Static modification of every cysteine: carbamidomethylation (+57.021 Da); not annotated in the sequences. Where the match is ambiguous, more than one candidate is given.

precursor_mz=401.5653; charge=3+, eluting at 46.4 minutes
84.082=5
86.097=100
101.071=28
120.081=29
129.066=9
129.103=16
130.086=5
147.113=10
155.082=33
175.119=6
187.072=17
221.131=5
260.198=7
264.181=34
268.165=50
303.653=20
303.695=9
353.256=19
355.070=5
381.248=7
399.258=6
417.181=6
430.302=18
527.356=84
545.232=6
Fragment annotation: 147.113 y1 | 260.198 y2 | 430.302 y4 | 527.356 y5 | 264.181 y5²⁺ | 129.066 b2 | 129.103 y1-H2O | 130.086 y1-NH3 | 545.232 b6-H2O | 101.071 a2 | 155.082 internal-PG | 187.072 internal-GE | 268.165 internal-LPG | 381.248 internal-LPGL | 84.082 Imm-K-NH3 | 86.097 Imm-L/I | 120.081 Imm-F
Proposed peptides:
1. GAGEFTLPGLLK, 90%
Modifications: none
Precursor error: +2.8 ppm
Intensity explained: 86%
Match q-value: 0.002
Neutral mass: 1201.674 Da
Residues the ladder does not order: G1-A2, G3-L7, G9-L10

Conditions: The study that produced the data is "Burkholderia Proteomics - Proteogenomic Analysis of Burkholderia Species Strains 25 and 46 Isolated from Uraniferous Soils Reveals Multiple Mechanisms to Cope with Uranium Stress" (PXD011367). The sample comes from Burkholderia sp. H5.7(2011). Two Burkholderia strains isolated from uranium-contaminated soil were grown in microcosms with or without uranyl nitrate to study how they cope with uranium stress. Cell proteomes from treated and untreated cultures at day 1, the time of maximum uranium depletion, were compared by label-free shotgun proteomics alongside genome sequencing. Proteolysis: trypsin. Instrument used: Q Exactive.